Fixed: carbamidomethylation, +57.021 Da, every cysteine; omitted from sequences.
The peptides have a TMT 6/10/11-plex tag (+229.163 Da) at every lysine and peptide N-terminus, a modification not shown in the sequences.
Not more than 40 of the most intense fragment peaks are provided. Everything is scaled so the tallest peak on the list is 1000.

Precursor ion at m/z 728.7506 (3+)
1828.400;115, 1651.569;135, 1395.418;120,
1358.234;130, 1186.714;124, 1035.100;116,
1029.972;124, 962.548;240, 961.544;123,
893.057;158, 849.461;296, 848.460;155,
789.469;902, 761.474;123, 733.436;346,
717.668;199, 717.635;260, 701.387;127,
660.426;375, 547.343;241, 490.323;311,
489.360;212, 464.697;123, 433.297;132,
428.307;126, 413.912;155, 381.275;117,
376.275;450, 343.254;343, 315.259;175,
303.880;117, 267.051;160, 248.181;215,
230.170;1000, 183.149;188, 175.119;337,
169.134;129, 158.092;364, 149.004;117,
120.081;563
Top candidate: LFGLEPVTHIDALVFAGR, very high, 99%
Modifications: only the fixed ones
Monoisotopic mass: 2183.2306 Da
Explained intensity: 55%
Cleavages seen: 9 of 17
Precursor neutral mass: 2183.230 Da
Peak identities:
1828.400;115 = ?, 1651.569;135 = ?, 1395.418;120 = ?,
1358.234;130 = ?, 1186.714;124 = ?, 1035.100;116 = ?,
1029.972;124 = ?, 962.548;240 = ?, 961.544;123 = y9,
893.057;158 = ?, 849.461;296 = ?, 848.460;155 = y8,
789.469;902 = b5, 761.474;123 = a5, 733.436;346 = y7,
717.668;199 = ?, 717.635;260 = ?, 701.387;127 = ?,
660.426;375 = b4, 547.343;241 = b3, 490.323;311 = b2,
489.360;212 = ?, 464.697;123 = ?, 433.297;132 = ?,
428.307;126 = ?, 413.912;155 = ?, 381.275;117 = ?,
376.275;450 = ?, 343.254;343 = b1, 315.259;175 = a1,
303.880;117 = ?, 267.051;160 = ?, 248.181;215 = ?,
230.170;1000 = tag ion, 183.149;188 = ?, 175.119;337 = y1,
169.134;129 = ?, 158.092;364 = y1-NH3, 149.004;117 = ?,
120.081;563 = immonium F

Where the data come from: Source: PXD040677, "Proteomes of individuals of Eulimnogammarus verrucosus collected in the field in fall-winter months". Experimental condition: organism: Eulimnogammarus verrucosus; material: whole body; setting: lake littoral, field collected. The digesting enzyme was trypsin. Instrument: Q Exactive HF. These are deconvoluted peaks, so an ion of higher charge, the precursor included, can appear at its 1+ m/z.